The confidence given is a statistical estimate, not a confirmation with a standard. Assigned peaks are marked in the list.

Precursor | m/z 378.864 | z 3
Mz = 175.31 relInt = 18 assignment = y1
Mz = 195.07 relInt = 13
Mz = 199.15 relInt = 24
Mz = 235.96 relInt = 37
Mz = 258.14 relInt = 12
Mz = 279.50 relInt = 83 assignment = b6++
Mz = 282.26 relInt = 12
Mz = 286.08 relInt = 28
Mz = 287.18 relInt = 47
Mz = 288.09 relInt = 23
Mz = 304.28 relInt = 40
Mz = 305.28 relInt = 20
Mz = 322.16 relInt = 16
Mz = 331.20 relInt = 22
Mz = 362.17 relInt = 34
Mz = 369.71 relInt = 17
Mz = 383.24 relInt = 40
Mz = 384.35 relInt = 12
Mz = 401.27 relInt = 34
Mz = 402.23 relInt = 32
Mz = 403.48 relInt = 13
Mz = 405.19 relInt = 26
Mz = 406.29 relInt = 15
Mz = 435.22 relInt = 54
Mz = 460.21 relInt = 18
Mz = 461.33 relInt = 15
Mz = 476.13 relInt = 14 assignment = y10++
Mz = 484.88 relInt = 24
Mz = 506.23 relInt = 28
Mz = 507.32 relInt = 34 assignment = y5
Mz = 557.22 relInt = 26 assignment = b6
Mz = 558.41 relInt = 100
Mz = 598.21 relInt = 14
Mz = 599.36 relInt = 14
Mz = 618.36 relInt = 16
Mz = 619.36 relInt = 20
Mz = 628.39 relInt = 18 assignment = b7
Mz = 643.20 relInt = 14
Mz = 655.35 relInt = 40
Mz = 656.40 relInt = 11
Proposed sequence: AISPTSATSSGR 0.85
Mods: none
Calculated monoisotopic mass: 1133.5677 Da
Source protein: Unconventional myosin-Va (Myo5a, Q99104)
Protein positions: 598-609
Taxon: Mus musculus
Stretches of unproven order: A1-I2, S3-S6, T8-G11

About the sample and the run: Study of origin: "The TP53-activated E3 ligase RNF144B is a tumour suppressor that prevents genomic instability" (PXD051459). The sample was prepared from Mus musculus. Enzyme used for proteolysis: trypsin. Instrument: Orbitrap Eclipse; fragmentation: HCD. Fragment masses are of low resolution, good to about 0.5 m/z.